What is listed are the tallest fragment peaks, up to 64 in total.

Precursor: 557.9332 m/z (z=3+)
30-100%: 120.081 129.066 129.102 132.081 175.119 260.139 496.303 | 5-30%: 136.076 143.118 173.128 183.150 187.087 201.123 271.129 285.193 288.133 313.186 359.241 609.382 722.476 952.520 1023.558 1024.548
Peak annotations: y1 +R = 175.12, y3 +AL = 359.24, y4 +H = 496.30, y5 +I = 609.38, y8 +DDL = 952.52, y9 +A = 1023.56, b2 +TW = 288.13, a2 = 260.14
Leading candidate: TWDDMADDLIHALR
ID confidence: very high, 99%
PTMs: none
Error: +3.3 ppm
From protein: Hydrolase, alpha/beta fold family (MXAN_4583, Q1D3M2)
Location: 62-75
Protein's organism: Myxococcus xanthus
Order not shown by the fragments: T1-W2, D3-M5, D7-L9, A12-L13

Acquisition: The sample was taken from Myxococcus xanthus DK 1622. Experimental condition: strain: DK1622 derivative. The proteins had been digested by trypsin. The peptides were measured on Q Exactive.